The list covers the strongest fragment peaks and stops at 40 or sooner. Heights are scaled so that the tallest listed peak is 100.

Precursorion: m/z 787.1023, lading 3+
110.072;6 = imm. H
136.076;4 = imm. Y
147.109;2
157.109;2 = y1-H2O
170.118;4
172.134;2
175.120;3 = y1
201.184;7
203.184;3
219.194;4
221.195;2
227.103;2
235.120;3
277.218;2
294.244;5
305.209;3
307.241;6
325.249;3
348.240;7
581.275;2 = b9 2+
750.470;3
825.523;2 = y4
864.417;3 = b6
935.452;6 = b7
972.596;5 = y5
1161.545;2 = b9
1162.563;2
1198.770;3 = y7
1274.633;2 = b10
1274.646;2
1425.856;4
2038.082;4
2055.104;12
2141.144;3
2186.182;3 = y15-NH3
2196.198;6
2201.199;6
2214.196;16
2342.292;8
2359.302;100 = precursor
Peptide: RHPYFYAPELLFFAK[iTRAQ8plex]R
Est. probability: 0.90
Modified residues: an iTRAQ 8-plex tag on K15 | Molecular formula: C109[13C]7H167N28[15N]O24 | Calculated monoisotopic mass: 2358.2944 Da | Bond coverage: 7 of 15 | Source protein: Albumin (ALB, P02768) | Residues: 169-184 | Protein's organism: Homo sapiens

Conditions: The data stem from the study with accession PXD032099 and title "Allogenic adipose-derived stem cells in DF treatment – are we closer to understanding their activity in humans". The biological material was derived from Homo sapiens. Proteolysis: trypsin. Instrument for these spectra: Q Exactive. Processing: isotope clusters collapsed and converted to charge 1; other peaks left as measured.